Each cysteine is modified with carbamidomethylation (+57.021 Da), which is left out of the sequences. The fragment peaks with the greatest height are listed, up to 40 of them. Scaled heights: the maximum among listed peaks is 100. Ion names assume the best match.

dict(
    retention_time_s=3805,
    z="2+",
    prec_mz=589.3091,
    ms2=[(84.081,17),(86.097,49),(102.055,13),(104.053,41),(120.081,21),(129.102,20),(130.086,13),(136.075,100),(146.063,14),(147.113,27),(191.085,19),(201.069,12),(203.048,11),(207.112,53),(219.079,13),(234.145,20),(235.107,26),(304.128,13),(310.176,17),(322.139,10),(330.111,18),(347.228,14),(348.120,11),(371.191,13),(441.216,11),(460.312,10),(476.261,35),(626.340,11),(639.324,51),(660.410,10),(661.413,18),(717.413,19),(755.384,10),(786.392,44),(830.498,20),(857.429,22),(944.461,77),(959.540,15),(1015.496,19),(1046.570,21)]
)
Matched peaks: y_1 = 147.113; y_2 = 234.145; y_3 = 347.228; y_4 = 460.312; y_6 = 717.413; y_7 = 830.498; y_8 = 959.540; y_9 = 1046.570; b_2 = 219.079; b_3 = 348.120; y_1-H2O = 129.102; y_1-NH3 = 130.086; b_2-H2O = 201.069; b_3-H2O = 330.111; a_2 = 191.085; internal ELQ = 371.191; imm. K-NH3 = 84.081; imm. L/I = 86.097; imm. E = 102.055; imm. M = 104.053
Potential peptides:
#1 MSELQEIISK (0.99)
Precursor error: -2.0 ppm
Share of listed intensity explained: 40%
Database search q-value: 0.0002
Protein: Probable periplasmic serine endoprotease DegP-like (htrA, D8DWJ3)
Residues: 349-358
Observed mass: 1176.604 Da
Order not shown by the fragments: Q5-E6
Likely co-fragmented peptide: YASAFYGPFR (2+), giving b_2 = 235.107; b_3 = 322.139; y_4 = 476.261; y_5 = 639.324; y_6 = 786.392; y_7 = 857.429; y_8 = 944.461; y_9 = 1015.496

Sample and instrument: Biological source: Segatella baroniae B14. Recorded for this sample: strain: B14; material: cells; medium: M2-B. The enzyme used for digestion was trypsin. Run on Q Exactive HF, fragmented with HCD.